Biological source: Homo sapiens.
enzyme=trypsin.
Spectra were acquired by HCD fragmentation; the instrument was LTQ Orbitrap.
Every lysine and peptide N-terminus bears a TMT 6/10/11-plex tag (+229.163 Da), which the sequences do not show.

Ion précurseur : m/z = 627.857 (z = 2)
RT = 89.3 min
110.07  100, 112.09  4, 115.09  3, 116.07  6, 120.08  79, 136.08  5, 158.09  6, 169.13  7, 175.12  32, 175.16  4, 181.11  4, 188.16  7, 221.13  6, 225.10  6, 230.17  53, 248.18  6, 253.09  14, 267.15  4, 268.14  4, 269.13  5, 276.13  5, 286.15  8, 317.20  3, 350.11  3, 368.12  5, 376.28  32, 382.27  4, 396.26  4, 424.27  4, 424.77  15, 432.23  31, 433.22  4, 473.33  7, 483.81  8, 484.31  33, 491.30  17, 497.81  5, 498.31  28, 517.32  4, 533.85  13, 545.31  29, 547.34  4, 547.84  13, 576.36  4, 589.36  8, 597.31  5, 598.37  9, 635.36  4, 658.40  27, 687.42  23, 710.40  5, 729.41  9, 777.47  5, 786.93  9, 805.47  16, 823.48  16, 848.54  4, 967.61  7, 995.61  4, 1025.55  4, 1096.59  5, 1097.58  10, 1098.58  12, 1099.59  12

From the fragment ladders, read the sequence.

The precursor at m/z 627.857 with charge 2+ has a neutral mass of 1253.699 Da.

From the C-terminus, the y series, with water plus one proton (19.018) as its origin:
y1 175.12: +156.10 = R
y? 597.31: +422.19 = residues left unassigned
y? 710.40: +113.09 = L/I
y? 823.48: +113.08 = L/I
Taking the last y ion from MH+ leaves 431.23 = a gap that may be A + M, or C + V, or D + S, after taking off the terminal +229.16 (this step gives no order)

b series (read from the N-terminus; start 1.007, a proton):
b1 317.20: +316.19 = S with the terminal +229.16
b2 432.23: +115.03 = D
b3 545.31: +113.08 = L/I
b4 658.40: +113.09 = L/I
b5 805.47: +147.07 = F
Subtract the last b ion from the whole peptide (MH+, less water): 431.23 = residues left unassigned

Across the two ladders, b 805.47 to the complement of y 175.12: 275.12 = a gap that may be F + Q (this step gives no order)

From these steps alone: SDLLF[gap 275.12]R. L = Leu or Ile.

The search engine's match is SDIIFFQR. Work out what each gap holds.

275.12 = FQ (calculated 275.127)
Calculated mass 1253.697 Da; observed 1253.699 Da.

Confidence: confident, 99%
Peak assignments: {"120.08": "immonium F", "230.17": "cleaved tag", "175.12": "y1", "432.23": "b2", "545.31": "b3", "658.40": "b4", "805.47": "b5", "823.48": "y6", "286.15": "y2-NH3", "158.09": "y1-NH3", "777.47": "a5", "710.40": "y5", "597.31": "y4", "433.22": "y3-NH3", "517.32": "a3", "112.09": "immonium R-NH3", "317.20": "b1"}